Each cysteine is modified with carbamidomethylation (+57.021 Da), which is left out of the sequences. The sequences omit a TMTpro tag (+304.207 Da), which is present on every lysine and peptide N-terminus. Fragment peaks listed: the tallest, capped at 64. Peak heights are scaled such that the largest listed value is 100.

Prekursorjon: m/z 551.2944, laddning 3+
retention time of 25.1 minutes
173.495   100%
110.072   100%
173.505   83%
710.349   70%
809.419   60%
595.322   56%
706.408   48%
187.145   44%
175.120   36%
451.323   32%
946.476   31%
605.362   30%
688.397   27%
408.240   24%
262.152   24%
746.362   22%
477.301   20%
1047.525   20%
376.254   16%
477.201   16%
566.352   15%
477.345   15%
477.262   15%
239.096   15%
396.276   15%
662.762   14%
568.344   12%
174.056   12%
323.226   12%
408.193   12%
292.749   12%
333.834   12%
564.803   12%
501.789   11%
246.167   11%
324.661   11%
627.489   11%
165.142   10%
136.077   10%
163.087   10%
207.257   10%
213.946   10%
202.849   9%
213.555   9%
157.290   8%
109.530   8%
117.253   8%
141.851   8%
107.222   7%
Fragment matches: {"110.072": "imm(H)", "710.349": "y6+", "809.419": "y7+", "595.322": "y5+", "706.408": "b4+", "175.120": "y1+", "946.476": "y8+", "605.362": "b3+", "688.397": "b4-H2O+", "262.152": "y2+", "477.301": "b2+", "1047.525": "y9+", "376.254": "b1+", "408.193": "y3-NH3+", "564.803": "b8++", "136.077": "imm(Y)"}
Leading candidate: ATQTHVDAVYSR - secure
PTMs: only the fixed ones
Molecular formula: C65[13C]7H115N19[15N]2O23
Precursor mass error: -2.2 ppm
Explained intensity: 48%
Bonds covered: 10 of 11
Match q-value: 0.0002
From protein: HEAT repeat-containing protein 5B (Heatr5b, Q8C547)
Protein's organism: Mus musculus

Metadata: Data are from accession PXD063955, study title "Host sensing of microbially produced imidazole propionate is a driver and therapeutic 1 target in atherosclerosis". Material from Mus musculus was analysed. The digestion used trypsin. The peptide ions were fragmented by HCD; the mass spectrometer was Orbitrap Fusion.